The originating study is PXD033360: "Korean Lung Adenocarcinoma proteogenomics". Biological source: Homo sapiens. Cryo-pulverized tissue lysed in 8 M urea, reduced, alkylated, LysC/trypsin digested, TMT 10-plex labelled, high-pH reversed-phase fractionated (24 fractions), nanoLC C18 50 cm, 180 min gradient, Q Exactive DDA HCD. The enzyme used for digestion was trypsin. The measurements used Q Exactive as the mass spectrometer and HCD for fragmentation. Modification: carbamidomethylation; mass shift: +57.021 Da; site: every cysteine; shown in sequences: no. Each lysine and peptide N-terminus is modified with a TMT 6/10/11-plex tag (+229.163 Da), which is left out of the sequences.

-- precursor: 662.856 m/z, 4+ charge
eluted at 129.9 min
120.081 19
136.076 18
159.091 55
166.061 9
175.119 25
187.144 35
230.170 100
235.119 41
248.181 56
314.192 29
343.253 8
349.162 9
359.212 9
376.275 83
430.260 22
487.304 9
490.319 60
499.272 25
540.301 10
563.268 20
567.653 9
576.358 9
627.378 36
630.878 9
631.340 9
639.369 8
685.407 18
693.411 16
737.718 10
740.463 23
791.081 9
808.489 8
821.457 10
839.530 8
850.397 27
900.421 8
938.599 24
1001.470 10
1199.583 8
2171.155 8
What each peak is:
ion	m/z
y_1 +K	376.275
y_2 +N	490.319
y_3 +H	627.378
y_3++	314.192
y_4 +L	740.463
y_5 +V	839.530
y_6 +V	938.599
y_8++ +NV	576.358
y_9+++ +H	430.260
y_10++ +P	693.411
b_3 +AM(ox)D	563.268
b_5 +TW	850.397
b_3-CH4SO	499.272
b_9-CH4SO	1199.583
int PH	235.119
int PHN	349.162
imm W	159.091
intact tag	230.170
Proposed peptides:
* AM(ox)DTWLNADPHNVVVLHNK (high, 99%)
Modifications: oxidation on M2
Formula: C112[13C]8H188N30[15N]2O33S
Calculated monoisotopic mass: 2647.3946 Da
Matched intensity: 65%
Bond coverage: 11 of 18
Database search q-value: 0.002
Organism: Homo sapiens
Order not shown by the fragments: A1-D3, T4-W5, L6-D9, N12-V13